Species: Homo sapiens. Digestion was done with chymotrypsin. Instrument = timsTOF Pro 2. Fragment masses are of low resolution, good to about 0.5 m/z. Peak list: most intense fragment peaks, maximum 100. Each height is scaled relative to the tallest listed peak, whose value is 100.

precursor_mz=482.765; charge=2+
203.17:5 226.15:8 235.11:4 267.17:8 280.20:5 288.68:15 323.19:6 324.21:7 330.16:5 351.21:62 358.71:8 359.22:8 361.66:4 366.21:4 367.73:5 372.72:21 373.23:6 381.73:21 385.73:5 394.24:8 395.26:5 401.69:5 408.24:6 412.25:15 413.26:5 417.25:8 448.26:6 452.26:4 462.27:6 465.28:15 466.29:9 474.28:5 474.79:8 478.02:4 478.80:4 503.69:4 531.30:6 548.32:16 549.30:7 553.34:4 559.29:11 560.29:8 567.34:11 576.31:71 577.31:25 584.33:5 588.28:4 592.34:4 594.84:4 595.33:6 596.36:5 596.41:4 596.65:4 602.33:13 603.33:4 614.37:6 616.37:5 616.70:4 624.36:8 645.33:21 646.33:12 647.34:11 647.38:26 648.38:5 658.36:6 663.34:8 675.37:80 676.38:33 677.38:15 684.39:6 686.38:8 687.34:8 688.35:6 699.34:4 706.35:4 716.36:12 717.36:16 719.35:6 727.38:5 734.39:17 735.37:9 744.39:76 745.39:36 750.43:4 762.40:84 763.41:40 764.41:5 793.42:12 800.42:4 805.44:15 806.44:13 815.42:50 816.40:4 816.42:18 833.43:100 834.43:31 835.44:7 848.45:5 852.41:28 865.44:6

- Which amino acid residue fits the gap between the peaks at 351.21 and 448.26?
  Delta = 97.05; match: proline (P) (residue mass 97.05).

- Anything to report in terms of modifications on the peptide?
  None.

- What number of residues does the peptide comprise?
  Peptide length = 9 residues.

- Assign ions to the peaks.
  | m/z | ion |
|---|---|
| 203.17 | y2+ +AL |
| 614.37 | y6+ |
| 865.44 | y8+ +NH |
| 351.21 | b3+ +VNH |
| 448.26 | b4+ +P |
| 576.31 | b5+ +Q |
| 288.68 | b5++ |
| 675.37 | b6+ +V |
| 762.40 | b7+ +S |
| 381.73 | b7++ |
| 833.43 | b8+ +A |
| 848.45 | y8-NH3+ |
| 559.29 | b5-NH3+ |
| 658.36 | b6-NH3+ |
| 744.39 | b7-H2O+ |
| 815.42 | b8-H2O+ |
| 323.19 | a3+ |
| 548.32 | a5+ |
| 647.38 | a6+ |
| 805.44 | a8+ |
| 734.39 | y7-NH3+ or a7+ |
| 577.31 | b5+ iso1 |
| 676.38 | b6+ iso1 |
| 745.39 | b7-H2O+ iso1 |
| 763.41 | b7+ iso1 |
| 834.43 | b8+ iso1 |

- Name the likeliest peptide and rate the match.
  VNHPQVSAL
Confidence: confident, 99%
Alternative assignments: n/a